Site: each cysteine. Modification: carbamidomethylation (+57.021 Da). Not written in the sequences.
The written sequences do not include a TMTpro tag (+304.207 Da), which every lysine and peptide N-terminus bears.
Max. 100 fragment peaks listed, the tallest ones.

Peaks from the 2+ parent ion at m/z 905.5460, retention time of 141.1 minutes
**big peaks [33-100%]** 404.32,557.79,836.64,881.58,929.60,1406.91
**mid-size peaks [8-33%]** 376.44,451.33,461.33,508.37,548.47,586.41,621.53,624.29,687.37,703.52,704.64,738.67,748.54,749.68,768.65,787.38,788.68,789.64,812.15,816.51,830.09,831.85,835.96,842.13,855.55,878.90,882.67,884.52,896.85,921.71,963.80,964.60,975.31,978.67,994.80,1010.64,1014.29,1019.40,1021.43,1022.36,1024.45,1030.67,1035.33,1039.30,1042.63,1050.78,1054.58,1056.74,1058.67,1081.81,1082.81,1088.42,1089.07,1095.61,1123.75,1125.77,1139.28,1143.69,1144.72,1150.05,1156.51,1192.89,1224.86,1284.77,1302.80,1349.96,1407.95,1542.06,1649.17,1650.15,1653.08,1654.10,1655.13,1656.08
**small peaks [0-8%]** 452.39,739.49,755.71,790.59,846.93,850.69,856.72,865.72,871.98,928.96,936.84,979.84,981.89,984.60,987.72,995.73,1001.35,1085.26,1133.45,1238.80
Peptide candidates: {"VGPEELPVVGQLLR": "99%"}
PTMs: only the fixed ones
Chemical formula: C76[13C]7H141N19[15N]2O23
Calculated monoisotopic mass: 1809.0685 Da
Protein match: Testis-expressed protein 10 (TEX10, Q9NXF1)
Order taken from the database: P3-E4, P7-V8, G10-R14
What each peak is: 376.44 is a1 | 404.32 is b1 | 461.33 is b2 | 586.41 is y5 | 687.37 is b4 | 816.51 is b5 | 881.58 is y8 | 882.67 is y8 13C | 896.85 is parent-18^2 | 929.60 is b6 | 994.80 is y9 | 995.73 is y9 13C | 1123.75 is y10 | 1125.77 is b8 | 1224.86 is b9 | 1349.96 is y12 | 1406.91 is y13 | 1407.95 is y13 13C

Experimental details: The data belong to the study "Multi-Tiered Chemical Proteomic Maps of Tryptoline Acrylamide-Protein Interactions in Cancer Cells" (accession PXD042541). The origin of the sample is Homo sapiens. Sample details: strain: Ramos; material: cells. Digested with trypsin. For these spectra the fragmentation method was CID. Expect fragment mass errors of up to 0.5 m/z.